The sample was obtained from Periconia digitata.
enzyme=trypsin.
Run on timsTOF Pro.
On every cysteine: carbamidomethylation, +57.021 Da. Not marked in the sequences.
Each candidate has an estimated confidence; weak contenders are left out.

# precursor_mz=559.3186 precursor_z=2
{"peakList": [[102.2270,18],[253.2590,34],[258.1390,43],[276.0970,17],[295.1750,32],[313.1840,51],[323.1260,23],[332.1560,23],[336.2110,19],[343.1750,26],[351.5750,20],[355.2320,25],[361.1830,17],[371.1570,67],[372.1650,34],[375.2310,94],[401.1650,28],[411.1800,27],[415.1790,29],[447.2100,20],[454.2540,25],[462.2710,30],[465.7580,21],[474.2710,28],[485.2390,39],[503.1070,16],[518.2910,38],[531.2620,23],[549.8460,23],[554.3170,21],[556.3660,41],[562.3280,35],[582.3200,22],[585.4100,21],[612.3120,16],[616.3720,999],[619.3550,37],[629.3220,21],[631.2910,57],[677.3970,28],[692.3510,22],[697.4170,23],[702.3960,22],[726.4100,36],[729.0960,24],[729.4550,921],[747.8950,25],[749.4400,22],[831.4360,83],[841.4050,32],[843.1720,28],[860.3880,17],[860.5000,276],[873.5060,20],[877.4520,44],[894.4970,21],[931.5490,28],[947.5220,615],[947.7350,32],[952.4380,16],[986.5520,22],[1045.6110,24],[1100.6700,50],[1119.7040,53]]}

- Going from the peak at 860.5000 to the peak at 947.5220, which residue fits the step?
  A residue mass of 87.0320, that of serine (S), matches the observed gap of 87.0220.

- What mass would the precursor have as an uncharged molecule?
  In daltons, 1116.623, from (m/z − 1.00728) × 2.

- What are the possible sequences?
  #1 GISMLGALVTR - firm

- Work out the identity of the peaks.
  258.1390 [b3] | 355.2320 [internal-LGAL] | 375.2310 [y3] | 465.7580 [y9-NH3++] | 474.2710 [y9++] | 612.3120 [b7-H2O] | 616.3720 [y6] | 729.4550 [y7] | 860.5000 [y8] | 947.5220 [y9]

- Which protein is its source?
  Ribosomal protein S21 (PDIGIT_LOCUS10802, A0A9W4UJC3), residues 234 to 244.

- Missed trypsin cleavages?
  No.

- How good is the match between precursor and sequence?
  That is an error of -8.8 ppm, since the calculated m/z is 559.3235.